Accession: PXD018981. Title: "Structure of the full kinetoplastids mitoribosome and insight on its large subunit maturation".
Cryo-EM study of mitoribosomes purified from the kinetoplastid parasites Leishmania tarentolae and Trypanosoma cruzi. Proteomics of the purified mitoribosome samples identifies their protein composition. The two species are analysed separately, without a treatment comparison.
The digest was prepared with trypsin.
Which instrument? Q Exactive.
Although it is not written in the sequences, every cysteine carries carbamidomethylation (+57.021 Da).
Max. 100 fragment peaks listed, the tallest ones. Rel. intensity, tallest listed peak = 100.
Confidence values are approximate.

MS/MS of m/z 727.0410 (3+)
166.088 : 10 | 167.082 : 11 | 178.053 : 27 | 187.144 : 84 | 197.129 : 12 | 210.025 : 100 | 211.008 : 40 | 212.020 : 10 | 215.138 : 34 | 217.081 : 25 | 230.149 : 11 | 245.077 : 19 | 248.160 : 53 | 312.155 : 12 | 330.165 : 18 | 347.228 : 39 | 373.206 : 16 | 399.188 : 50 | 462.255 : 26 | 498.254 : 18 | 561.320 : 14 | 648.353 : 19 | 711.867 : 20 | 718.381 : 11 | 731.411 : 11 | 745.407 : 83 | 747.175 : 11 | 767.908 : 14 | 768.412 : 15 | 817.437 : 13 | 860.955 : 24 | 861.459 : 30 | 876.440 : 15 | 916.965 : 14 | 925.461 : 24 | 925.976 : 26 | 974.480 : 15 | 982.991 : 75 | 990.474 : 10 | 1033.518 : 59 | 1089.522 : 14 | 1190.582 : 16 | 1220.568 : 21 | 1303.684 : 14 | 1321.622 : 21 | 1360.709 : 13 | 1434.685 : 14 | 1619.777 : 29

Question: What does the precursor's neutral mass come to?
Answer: 2178.101 Da, the result of (m/z minus 1.00728) times 3.

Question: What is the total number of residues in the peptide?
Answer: 19 residues long.

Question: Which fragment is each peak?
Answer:
248.160	y2+
347.228	y3+
462.255	y4+
561.320	y5+
648.353	y6+
745.407	y7+
373.206	y7++
876.440	y8+
990.474	y9+
767.908	y13++
817.437	y14++
860.955	y15++
925.461	y16++
982.991	y17++
1033.518	y18++
215.138	b2+
330.165	b3+
1434.685	b12+
230.149	y2-H2O+
916.965	y16-NH3++
974.480	y17-NH3++
197.129	b2-H2O+
312.155	b3-H2O+
187.144	a2+
217.081	TD internal
245.077	DE internal
399.188	PSVD internal
498.254	PSVDV internal
768.412	y13++ iso1
861.459	y15++ iso1

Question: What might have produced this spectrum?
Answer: ITDESVIRQFNMPSVDVTK
P(correct): 0.99

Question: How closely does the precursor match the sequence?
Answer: Using the theoretical m/z of 727.0403, one obtains an error of +1.0 ppm.

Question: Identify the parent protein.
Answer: Uncharacterized protein (C4B63_64g115, A0A2V2V3Q3, Trypanosoma cruzi), residues 133 to 151 (not unique: other genes encoding it, 2).